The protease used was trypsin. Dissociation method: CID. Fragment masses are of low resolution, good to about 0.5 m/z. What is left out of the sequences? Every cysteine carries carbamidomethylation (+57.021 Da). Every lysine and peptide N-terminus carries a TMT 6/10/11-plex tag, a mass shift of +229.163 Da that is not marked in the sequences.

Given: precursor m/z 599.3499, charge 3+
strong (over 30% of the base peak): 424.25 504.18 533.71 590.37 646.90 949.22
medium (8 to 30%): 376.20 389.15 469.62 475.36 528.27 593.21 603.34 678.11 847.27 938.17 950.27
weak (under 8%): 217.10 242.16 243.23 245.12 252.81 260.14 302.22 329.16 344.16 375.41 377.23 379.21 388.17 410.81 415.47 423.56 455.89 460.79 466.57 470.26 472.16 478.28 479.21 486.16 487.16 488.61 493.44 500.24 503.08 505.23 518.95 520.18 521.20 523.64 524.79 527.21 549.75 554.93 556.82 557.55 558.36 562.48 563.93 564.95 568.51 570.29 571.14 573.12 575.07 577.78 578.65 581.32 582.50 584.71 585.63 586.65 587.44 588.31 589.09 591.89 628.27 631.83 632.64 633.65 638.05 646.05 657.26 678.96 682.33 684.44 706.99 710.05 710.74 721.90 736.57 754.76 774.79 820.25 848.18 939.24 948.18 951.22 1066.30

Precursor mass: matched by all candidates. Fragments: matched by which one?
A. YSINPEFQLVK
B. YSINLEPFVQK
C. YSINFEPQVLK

YSINLEPFVQK, listed as B. Compare the matched b and y ions: 5 for A, 13 for B and 6 for C.

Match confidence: high
Fragment ions: y(1) 376.20; y(1) iso1 377.23; y(5)²⁺ 424.25; b(6)²⁺ 475.36; y(2) 504.18; y(2) iso1 505.23; b(3) 593.21; y(3) 603.34; b(9)²⁺ 646.90; b(5) 820.25; y(5) 847.27; y(5) iso1 848.18; b(6) 949.22; b(6) iso1 950.27